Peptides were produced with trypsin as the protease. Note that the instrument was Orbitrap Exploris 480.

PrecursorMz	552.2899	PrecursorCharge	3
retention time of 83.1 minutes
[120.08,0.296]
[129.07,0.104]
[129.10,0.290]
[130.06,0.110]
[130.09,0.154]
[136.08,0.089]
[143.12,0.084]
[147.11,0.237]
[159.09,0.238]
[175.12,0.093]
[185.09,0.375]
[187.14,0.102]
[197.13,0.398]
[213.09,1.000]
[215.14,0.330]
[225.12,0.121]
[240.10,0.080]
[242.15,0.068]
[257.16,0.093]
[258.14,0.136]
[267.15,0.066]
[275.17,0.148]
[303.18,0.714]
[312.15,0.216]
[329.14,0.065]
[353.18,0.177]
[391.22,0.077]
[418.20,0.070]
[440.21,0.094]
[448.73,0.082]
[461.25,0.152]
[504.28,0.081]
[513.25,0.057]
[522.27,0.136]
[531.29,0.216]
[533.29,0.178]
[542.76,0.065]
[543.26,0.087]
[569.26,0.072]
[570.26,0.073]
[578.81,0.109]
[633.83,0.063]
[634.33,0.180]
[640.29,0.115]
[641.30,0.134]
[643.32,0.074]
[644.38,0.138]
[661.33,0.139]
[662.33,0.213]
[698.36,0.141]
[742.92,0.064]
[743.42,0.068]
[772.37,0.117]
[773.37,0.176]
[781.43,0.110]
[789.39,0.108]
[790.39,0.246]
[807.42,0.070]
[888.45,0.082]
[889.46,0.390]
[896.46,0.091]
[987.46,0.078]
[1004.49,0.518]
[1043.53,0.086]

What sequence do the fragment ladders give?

From precursor m/z 552.2899 and charge 3+, the neutral mass comes to 1653.848 Da.

From the C-terminus, the y series, with water plus one proton (19.018) as its origin:
y1 175.12: +156.10 = R
y2 303.18: +128.06 = Q
y3 418.20: +115.02 = D
y4 531.29: +113.09 = L/I
y5 644.38: +113.09 = L/I
y6 781.43: +137.05 = H
y7 896.46: +115.03 = D
y8 1043.53: +147.07 = F
Gap between the last y ion and the whole peptide (MH+): 611.33 = a stretch of undetermined residues

What the steps support is [611.33 Da]FDHLLDQR; they leave the rest open. I and L are not distinguished.

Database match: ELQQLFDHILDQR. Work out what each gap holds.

The gap of 611.33 is ELQQL, calculated 611.328.
Calculated mass 1653.847 Da; observed 1653.848 Da.

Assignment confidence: high, 99%
Matched peaks: y1 = 175.12, y2 = 303.18, y3 = 418.20, y4 = 531.29, y5 = 644.38, y6 = 781.43, y6++ = 391.22, y7 = 896.46, y7++ = 448.73, y8 = 1043.53, y8++ = 522.27, y9++ = 578.81, y10-H2O++ = 633.83, y10-NH3++ = 634.33, y11-NH3++ = 698.36, b2-H2O = 225.12, b3-H2O = 353.18, a2 = 215.14, LFDH internal = 513.25, Imm-F = 120.08